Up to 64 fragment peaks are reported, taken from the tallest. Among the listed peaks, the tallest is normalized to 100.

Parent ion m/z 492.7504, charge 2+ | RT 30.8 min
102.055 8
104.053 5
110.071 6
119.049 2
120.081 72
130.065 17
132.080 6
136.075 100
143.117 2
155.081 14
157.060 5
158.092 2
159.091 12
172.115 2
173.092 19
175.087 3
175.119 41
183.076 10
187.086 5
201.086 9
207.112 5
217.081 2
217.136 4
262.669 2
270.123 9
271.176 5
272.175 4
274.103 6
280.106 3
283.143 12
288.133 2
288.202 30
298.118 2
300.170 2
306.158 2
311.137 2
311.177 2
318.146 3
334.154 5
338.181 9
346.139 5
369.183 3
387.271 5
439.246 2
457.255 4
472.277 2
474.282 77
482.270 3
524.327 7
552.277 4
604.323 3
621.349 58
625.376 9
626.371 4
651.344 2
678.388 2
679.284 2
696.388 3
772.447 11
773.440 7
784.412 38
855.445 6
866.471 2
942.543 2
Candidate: EAYFWLR, 0.99
Modified residues: none
Formula: C49H65N11O11
Bonds covered: 6 of 6
Taxon: Homo sapiens
Neutral mass: 983.486 Da
Ion assignments: 102.055 is a1 | 120.081 is imm. F | 136.075 is imm. Y | 158.092 is y1-NH3 | 159.091 is imm. W | 173.092 is a2 | 175.119 is y1 | 183.076 is b2-H2O | 201.086 is b2 | 271.176 is y2-NH3 | 272.175 is int. WL-CO | 283.143 is int. YF-CO | 288.202 is y2 | 300.170 is int. WL | 306.158 is int. FW-CO | 311.137 is int. YF | 311.177 is y4++ | 334.154 is int. FW | 346.139 is b3-H2O | 457.255 is y3-NH3 | 474.282 is y3 | 604.323 is y4-NH3 | 621.349 is y4 | 679.284 is b5-H2O | 784.412 is y5 | 855.445 is y6
Further peaks fit a co-eluting peptide: EWTDGLFTHVLR (3+), giving 387.271 is y3 | 524.327 is y4 | 625.376 is y5 | 772.447 is y6 | 942.543 is y8

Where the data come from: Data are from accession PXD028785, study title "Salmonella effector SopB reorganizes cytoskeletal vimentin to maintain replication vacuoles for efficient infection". The sample derives from Homo sapiens. Conditions of this sample: material: cell lysate; extract: anti-vimentin immunoprecipitation. Protease for the digest: trypsin. The spectra come from Q Exactive HF, and fragmentation was by HCD.